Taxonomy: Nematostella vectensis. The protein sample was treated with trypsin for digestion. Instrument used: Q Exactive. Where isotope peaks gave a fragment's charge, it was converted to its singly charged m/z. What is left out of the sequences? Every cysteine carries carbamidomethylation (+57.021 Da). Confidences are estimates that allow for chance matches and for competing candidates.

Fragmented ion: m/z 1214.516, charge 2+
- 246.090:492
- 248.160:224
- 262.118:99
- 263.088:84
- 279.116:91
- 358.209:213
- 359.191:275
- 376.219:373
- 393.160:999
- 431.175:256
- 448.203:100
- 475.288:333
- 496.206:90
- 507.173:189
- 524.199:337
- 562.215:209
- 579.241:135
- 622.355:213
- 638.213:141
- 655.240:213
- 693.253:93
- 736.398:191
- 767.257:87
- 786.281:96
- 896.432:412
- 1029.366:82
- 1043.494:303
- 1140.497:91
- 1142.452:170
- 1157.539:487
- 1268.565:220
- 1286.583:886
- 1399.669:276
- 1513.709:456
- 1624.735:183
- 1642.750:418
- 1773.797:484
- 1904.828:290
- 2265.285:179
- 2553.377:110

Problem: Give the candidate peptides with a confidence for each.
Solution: MNFMMMENIENFCNFVQTK, probability 99%

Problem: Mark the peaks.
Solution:
246.090: b2
248.160: y2
262.118: int. NF
263.088: int. MM
279.116: int. FM
358.209: y3-H2O
359.191: y3-NH3
376.219: y3
393.160: b3
475.288: y4
496.206: a4
507.173: b4-NH3
524.199: b4
622.355: y5
638.213: b5-NH3
655.240: b5
736.398: y6
786.281: b6
896.432: y7
1029.366: b8
1043.494: y8
1142.452: b9
1157.539: y9
1268.565: y10-H2O
1286.583: y10
1399.669: y11
1513.709: y12
1624.735: y13-H2O
1642.750: y13
1773.797: y14
1904.828: y15

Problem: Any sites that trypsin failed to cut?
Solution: No site was missed.

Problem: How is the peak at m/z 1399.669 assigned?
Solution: Assignment for m/z 1399.669: y11, i.e. the last 11 residues (IENFCNFVQTK), charge 1+.

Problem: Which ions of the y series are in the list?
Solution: y2, y3, y4, y5, y6, y7, y8, y9, y10, y11, y12, y13, y14 and y15.

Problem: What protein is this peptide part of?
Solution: Apple domain-containing protein (NEMVEDRAFT_v1g244226, A7SC13), residues 667 to 685 (other genes whose proteins hold it: 1).